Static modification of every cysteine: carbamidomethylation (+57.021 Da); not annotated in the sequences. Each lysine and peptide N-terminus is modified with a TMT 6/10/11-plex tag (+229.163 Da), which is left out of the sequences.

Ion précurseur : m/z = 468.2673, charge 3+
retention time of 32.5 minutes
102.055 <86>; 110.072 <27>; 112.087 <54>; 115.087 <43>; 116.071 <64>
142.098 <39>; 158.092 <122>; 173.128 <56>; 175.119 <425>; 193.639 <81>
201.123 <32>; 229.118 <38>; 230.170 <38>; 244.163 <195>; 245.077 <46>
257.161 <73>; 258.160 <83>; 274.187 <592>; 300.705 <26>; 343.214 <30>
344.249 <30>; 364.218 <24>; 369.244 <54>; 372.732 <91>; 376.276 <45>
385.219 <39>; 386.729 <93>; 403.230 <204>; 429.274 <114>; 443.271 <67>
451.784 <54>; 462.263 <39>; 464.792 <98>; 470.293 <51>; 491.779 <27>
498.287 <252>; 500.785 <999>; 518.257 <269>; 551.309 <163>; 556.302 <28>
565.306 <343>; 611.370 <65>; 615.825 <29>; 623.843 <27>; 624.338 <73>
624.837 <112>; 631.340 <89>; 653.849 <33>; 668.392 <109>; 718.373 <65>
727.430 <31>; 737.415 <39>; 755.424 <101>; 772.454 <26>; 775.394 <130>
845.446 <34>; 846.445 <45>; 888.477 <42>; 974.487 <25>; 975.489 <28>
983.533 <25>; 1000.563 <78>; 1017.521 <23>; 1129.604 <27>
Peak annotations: 102.06 (imm E), 112.09 (imm R-NH3), 158.09 (y1-NH3), 173.13 (int. SL-CO), 175.12 (y1), 193.64 (b1++), 201.12 (int. SL), 229.12 (int. LD), 230.17 (cleaved tag), 245.08 (int. DE), 257.16 (y2-NH3), 258.16 (b2++), 274.19 (y2), 343.21 (b4++), 385.22 (y3-H2O), 386.73 (b5++), 403.23 (y3), 443.27 (b6++), 462.26 (precursor-H2O+++), 491.78 (b7-H2O++), 498.29 (b2-NH3), 500.79 (b7++), 518.26 (y4), 556.30 (b8-H2O++), 565.31 (b8++), 611.37 (b3-NH3), 631.34 (y5), 668.39 (b4-NH3), 718.37 (y6), 755.42 (b5-NH3), 772.45 (b5), 775.39 (y7), 888.48 (y8), 983.53 (b7-NH3), 1000.56 (b7), 1017.52 (y9), 1129.60 (b8)
Putative IDs:
1) RELGSLDEVR 99%
Calculated monoisotopic mass: 1401.7779 Da; Precursor error: +1.6 ppm; Matched intensity: 75%; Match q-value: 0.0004; Organism: Rattus norvegicus; Measured neutral mass: 1401.780 Da

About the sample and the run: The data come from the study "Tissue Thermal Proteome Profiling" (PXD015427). Sample from Rattus norvegicus. Enzymatic digestion was performed using trypsin. These are HCD spectra acquired on Q Exactive.